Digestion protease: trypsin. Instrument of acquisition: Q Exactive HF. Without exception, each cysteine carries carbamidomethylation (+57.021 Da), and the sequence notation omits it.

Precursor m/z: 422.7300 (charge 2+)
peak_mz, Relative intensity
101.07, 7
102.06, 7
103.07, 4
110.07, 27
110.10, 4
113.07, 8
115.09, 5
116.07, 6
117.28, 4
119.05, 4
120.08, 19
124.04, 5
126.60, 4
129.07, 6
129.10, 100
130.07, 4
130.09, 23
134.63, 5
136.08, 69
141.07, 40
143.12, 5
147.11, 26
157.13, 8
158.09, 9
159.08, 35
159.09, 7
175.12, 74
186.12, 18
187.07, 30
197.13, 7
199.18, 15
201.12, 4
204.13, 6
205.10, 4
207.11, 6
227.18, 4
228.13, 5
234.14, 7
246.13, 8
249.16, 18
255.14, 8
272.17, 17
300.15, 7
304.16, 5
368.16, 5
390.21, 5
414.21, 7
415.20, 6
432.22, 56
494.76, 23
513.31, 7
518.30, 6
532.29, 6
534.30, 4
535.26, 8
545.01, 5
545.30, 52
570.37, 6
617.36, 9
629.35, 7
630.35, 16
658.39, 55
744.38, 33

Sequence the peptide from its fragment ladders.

Precursor at m/z 422.7300 and 2+, hence neutral mass 843.445 Da.

In the y series, reading runs from the C-terminus and begins at water plus a proton (19.018):
y1 175.12: +156.10 = R
y2 304.16: +129.04 = E
y3 432.22: +128.06 = Q
y4 545.30: +113.08 = L/I
y5 658.39: +113.09 = L/I
Interval from the last y ion to the full peptide (MH+): 186.06 = a gap (could be W, or A + D, or E + G, in either order)

b ions read from the N-terminal end; the starting point is a proton (1.007):
b 187.07: +186.06 = a gap (could be W, or A + D, or E + G, in either order)
b 300.15: +113.08 = L/I

Together the steps give <gap 186.06>LLQER, with each open stretch written as its mass. L stands for leucine or isoleucine, which have the same mass.

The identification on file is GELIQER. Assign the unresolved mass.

The gap of 186.06 is GE, calculated 186.064.
Its calculated mass is 843.445 Da, and the precursor gives 843.445.

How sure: 98%
Ions assigned: y1 175.12, y2 304.16, y3 432.22, y4 545.30, y5 658.39, b2 187.07, b3 300.15, y1-NH3 158.09, y3-H2O 414.21, y3-NH3 415.20, a2 159.08, immonium Q 101.07, immonium E 102.06